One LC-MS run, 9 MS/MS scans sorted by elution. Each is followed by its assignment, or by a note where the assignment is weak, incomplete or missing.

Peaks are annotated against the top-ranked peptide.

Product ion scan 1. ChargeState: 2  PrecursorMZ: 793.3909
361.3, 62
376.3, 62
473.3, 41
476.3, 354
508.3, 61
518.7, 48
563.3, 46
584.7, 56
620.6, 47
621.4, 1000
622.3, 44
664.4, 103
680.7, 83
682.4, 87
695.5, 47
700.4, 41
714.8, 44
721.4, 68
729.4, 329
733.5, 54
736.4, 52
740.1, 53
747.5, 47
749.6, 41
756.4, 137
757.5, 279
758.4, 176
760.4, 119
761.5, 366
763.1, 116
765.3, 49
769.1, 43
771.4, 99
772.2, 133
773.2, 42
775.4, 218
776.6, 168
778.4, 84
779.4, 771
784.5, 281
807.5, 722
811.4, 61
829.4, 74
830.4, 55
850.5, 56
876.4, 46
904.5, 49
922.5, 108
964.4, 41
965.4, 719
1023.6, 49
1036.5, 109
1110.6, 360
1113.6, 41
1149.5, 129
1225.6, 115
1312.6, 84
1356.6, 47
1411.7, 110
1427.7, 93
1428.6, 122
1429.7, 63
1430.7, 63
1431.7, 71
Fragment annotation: 621.4 = y5, 779.4 = b5, 807.5 = y7, 965.4 = b7, 761.5 = b5-H2O, 1110.6 = y10, 476.3 = b2, 784.5 = parent-H2O^2, 1149.5 = b9, 1225.6 = y11, 1411.7 = b11, 1036.5 = b8, 922.5 = y8, 664.4 = b4, 1312.6 = b10, 361.3 = b1, 850.5 = b6, 736.4 = y6, 1023.6 = y9, 904.5 = y8-H2O, 563.3 = b3, 622.3 = y5 M+1
Sequences that fit: {"(tmt)-MDSTN(deam)ADALYVR": "99%"}

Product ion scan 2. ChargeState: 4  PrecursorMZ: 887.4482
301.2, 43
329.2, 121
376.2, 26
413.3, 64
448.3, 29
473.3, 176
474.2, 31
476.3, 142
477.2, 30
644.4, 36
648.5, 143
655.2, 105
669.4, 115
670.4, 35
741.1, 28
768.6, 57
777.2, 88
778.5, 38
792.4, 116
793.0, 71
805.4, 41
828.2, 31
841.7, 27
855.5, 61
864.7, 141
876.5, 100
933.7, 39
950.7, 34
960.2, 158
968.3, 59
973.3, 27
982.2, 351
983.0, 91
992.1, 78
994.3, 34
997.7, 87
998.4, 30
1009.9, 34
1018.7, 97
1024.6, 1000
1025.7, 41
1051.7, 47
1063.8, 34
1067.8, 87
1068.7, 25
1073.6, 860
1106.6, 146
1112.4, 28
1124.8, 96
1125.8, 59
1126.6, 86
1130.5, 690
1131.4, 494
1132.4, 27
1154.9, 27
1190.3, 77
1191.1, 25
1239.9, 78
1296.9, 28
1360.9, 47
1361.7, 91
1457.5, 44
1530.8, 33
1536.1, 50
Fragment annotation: 1024.6 = y26^3, 1073.6 = y27^3, 982.2 = y17^2, 473.3 = y2, 960.2 = b24^3, 648.5 = y11^2, 476.3 = b2, 329.2 = b1, 792.4 = b11^2, 669.4 = y4, 655.2 = y17^3, 777.2 = y13^2, 997.7 = b15^2, 1239.9 = b20^2, 413.3 = y5^2, 968.3 = y24^3, 301.2 = a1, 933.7 = y16^2, 644.4 = b4, 670.4 = y4 M+1, 474.2 = y2 M+1, 477.2 = b2 M+1, 448.3 = a2, 1296.9 = b22^2, 841.7 = y14^2, 1154.9 = b18^2, 376.2 = y1
Sequences that fit: {"(tmt)-VFPAC(cam)TC(cam)TC(cam)TRPPSEQEGAVGGERPVPK(tmt) with an M+1 precursor": "70%", "(tmt)-VFPAC(cam)TC(cam)TC(cam)TRPPSEQ(deam)EGAVGGERPVPK(tmt)": "25%"}
A deamidated peptide is hard to tell from a heavier isotope of the unmodified one.

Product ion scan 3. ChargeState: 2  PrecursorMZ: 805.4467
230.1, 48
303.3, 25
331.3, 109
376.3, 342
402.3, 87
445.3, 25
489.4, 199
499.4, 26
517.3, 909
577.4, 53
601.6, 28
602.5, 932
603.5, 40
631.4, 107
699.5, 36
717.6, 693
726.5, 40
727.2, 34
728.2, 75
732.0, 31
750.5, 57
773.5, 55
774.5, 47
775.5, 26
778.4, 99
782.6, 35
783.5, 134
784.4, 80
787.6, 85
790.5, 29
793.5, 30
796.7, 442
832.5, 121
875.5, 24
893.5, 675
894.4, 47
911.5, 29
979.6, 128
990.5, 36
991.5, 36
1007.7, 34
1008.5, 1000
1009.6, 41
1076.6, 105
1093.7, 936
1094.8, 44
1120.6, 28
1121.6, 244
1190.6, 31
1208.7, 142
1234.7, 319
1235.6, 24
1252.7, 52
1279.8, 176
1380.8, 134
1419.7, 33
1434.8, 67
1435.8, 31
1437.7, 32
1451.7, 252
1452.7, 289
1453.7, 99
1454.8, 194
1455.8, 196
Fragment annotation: 1008.5 = b7, 1093.7 = y7, 602.5 = y3, 517.3 = b3, 717.6 = y4, 893.5 = b6, 796.7 = parent-H2O^2, 376.3 = y1, 1234.7 = b9, 1121.6 = b8, 489.4 = y2, 1279.8 = y9, 1208.7 = y8, 979.6 = y6, 832.5 = y5, 331.3 = b1, 631.4 = b4, 1076.6 = y7-NH3, 778.4 = b5, 402.3 = b2, 750.5 = a5, 894.4 = b6 M+1, 1094.8 = y7 M+1, 1009.6 = b7 M+1, 990.5 = b7-H2O, 699.5 = y4-H2O, 1190.6 = y8-H2O, 499.4 = b3-H2O, 303.3 = a1, 875.5 = b6-H2O, 1235.6 = b9 M+1
Sequences that fit: {"(tmt)-TADNFN(deam)DILK(tmt)": "99%"}

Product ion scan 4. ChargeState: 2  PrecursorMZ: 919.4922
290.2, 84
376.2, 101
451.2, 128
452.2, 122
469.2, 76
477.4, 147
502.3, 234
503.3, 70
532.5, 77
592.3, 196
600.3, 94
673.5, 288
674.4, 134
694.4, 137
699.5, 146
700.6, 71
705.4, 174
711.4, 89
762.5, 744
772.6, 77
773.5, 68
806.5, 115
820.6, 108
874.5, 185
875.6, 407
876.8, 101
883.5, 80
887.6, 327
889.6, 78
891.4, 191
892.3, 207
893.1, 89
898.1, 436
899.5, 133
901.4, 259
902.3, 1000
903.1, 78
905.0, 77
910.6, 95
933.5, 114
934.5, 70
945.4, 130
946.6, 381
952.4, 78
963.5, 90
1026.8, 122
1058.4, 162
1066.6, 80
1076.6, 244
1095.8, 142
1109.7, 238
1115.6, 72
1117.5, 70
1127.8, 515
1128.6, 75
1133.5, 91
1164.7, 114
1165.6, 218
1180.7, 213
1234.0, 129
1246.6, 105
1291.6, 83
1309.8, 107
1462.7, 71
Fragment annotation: 762.5 = y5, 875.6 = y6, 946.6 = y7, 1076.6 = b10, 1109.7 = y8, 1180.7 = y9, 892.3 = b8, 592.3 = y3, 874.5 = b8-H2O, 705.4 = y4, 1058.4 = b10-H2O, 477.4 = y2, 945.4 = b9-H2O, 1309.8 = y10, 1246.6 = b12, 376.2 = y1, 910.6 = parent-H2O^2, 1133.5 = b11, 963.5 = b9, 711.4 = b7-H2O, 1115.6 = b11-H2O, 1462.7 = b14
Sequences that fit: {"EQTGLEAYALGLDTK(tmt)": "99%"}

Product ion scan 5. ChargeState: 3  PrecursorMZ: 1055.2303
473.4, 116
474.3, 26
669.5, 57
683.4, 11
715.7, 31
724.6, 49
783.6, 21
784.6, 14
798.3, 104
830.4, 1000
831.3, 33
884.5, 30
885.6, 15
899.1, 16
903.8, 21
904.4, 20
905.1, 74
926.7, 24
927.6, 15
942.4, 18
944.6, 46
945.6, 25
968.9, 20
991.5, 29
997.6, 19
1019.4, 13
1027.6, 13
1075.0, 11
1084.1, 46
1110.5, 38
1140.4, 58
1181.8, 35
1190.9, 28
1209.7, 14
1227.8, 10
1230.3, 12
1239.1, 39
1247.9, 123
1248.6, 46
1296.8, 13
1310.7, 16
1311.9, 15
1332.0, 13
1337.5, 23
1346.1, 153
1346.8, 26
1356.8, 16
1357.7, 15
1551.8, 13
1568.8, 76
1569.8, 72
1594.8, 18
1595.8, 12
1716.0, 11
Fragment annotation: 1346.1 = y23^2 or b24^2, 1247.9 = b22^2, 473.4 = y2 or b3, 798.3 = b14^2, 1568.8 = y12, 1569.8 = y12 M+1, 1140.4 = b20^2, 669.5 = y4, 724.6 = b13^2, 944.6 = b8, 884.5 = y6, 1190.9 = b21^2, 945.6 = b8 M+1, 783.6 = y5, 1594.8 = b14, 885.6 = y6 M+1, 1595.8 = b14 M+1, 683.4 = b5, 1227.8 = y9
Sequences that fit: {"(tmt)-GSVPLSSSPPATHFPDETEITNPVPK(tmt) with an M+1 precursor": "99%"}

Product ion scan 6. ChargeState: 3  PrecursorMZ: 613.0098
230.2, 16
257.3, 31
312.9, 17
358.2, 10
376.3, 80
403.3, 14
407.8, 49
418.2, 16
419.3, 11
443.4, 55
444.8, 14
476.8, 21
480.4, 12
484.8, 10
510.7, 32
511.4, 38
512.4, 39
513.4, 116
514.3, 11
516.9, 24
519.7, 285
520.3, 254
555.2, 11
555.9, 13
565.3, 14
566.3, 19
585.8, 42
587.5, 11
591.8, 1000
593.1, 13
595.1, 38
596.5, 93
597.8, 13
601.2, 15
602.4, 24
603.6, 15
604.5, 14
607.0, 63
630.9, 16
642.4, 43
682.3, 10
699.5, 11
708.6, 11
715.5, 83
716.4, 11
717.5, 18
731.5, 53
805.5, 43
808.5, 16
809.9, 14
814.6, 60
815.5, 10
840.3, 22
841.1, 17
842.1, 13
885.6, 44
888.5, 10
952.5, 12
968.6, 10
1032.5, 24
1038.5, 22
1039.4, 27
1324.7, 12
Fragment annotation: 513.4 = y2, 715.5 = b5, 376.3 = y1, 607.0 = parent-H2O^3, 814.6 = b6, 443.4 = b7^2, 731.5 = b11^2, 407.8 = b6^2, 885.6 = b7, 642.4 = y3, 805.5 = y4, 512.4 = y6^2, 257.3 = y2^2, 516.9 = b8^2, 602.4 = b4, 1032.5 = b8, 476.8 = y5^2, 1324.7 = b10, 514.3 = y2 M+1, 716.4 = b5 M+1, 815.5 = b6 M+1
Sequences that fit: {"(tmt)-MLGALVAM(ox)YEHK(tmt)": "99%"}

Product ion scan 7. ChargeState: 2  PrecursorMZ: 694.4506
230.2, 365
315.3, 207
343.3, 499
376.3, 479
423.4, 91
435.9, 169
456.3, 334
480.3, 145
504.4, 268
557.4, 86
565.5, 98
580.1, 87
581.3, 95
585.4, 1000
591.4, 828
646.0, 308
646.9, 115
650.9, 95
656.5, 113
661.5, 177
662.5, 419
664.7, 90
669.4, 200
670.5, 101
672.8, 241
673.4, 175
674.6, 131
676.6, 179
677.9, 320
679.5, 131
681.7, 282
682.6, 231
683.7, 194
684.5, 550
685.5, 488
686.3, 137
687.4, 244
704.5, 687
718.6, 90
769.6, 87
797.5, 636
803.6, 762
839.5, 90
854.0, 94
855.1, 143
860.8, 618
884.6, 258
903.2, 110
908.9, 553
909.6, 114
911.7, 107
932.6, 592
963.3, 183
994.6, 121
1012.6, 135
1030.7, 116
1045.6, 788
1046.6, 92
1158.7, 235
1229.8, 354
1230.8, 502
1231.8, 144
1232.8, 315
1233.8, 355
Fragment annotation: 585.4 = b3, 591.4 = y3, 1045.6 = y7, 803.6 = y5, 704.5 = y4, 797.5 = b5, 932.6 = y6, 684.5 = b4, 343.3 = b1, 376.3 = y1, 456.3 = b2, 504.4 = y2, 884.6 = b6, 687.4 = y4-NH3, 315.3 = a1, 1012.6 = b7, 994.6 = b7-H2O, 656.5 = a4, 1046.6 = y7 M+1, 557.4 = a3
Sequences that fit: {"(tmt)-LLEVLSQK(tmt)": "99%"}

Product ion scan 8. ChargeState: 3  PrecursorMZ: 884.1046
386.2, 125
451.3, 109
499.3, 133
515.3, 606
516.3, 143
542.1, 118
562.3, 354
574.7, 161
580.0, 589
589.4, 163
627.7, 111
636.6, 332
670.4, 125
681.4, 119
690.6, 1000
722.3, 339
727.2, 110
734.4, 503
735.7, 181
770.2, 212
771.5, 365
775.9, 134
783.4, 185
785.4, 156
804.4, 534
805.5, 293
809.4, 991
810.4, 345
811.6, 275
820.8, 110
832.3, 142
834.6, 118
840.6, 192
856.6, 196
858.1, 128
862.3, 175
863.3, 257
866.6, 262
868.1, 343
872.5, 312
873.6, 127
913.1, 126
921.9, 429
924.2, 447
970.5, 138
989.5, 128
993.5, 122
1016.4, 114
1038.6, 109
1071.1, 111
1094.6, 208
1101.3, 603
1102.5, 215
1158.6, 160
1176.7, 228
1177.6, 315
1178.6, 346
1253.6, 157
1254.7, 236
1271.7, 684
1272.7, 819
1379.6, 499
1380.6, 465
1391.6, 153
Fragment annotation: 690.6 = y13^2, 809.4 = y7, 1271.7 = b10, 515.3 = b3, 804.4 = b5, 1379.6 = y13, 1380.6 = y13 M+1, 924.2 = y18^2, 921.9 = b16^2, 562.3 = y5, 810.4 = y7 M+1, 722.3 = y6, 805.5 = b5 M+1, 866.6 = y17-H2O^2, 1094.6 = y10, 735.7 = b12^2, 862.3 = y8-H2O, 1158.6 = b9, 1253.6 = b10-H2O, 516.3 = b3 M+1, 832.3 = y16^2, 970.5 = b7-H2O, 775.9 = y15^2, 993.5 = y9, 681.4 = y13-H2O^2
Sequences that fit: {"(tmt)-DVAW(diox)APSIGLPTSTIASC(cam)SQDGR": "85%", "something unlisted": "15%"}

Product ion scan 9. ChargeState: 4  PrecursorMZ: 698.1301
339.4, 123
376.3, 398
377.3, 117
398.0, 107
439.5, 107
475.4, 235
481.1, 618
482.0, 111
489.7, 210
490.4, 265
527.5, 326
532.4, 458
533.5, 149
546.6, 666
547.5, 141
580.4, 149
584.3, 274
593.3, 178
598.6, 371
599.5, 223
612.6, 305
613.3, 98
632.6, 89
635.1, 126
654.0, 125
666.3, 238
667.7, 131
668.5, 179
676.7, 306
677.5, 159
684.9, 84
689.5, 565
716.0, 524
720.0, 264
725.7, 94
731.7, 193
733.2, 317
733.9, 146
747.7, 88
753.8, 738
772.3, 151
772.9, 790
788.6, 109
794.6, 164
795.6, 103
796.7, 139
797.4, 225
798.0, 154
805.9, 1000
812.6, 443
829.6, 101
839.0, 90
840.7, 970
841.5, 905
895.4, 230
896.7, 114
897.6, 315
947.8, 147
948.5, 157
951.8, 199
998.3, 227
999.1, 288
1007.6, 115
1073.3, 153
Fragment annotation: 840.7 = y15^2, 598.6 = y16^3 or b4, 527.5 = y9^2, 733.2 = y13^2, 676.7 = y12^2, 612.6 = y11^2, 895.4 = b7, 998.3 = y18^2, 794.6 = b6, 580.4 = b4-H2O, 947.8 = y17^2, 795.6 = b6 M+1
Sequences that fit: {"(tmt)-ALPSPVTTLSQLQGLPHFGEHSSR with an M+1 precursor": "55%", "(tmt)-ALPSPVTTLSQ(deam)LQGLPHFGEHSSR": "5%", "something unlisted": "40%"}
A deamidated peptide is hard to tell from a heavier isotope of the unmodified one.

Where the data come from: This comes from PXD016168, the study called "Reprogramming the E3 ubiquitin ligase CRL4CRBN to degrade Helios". The specimen is from Homo sapiens. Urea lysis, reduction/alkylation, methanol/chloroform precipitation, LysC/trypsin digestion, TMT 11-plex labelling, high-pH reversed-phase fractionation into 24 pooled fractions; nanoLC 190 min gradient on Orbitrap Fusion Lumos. The proteins underwent trypsin digestion. MS/MS on Orbitrap Fusion Lumos, fragmentation by CID. Fragments were measured at unit resolution, so match them within 0.5 m/z.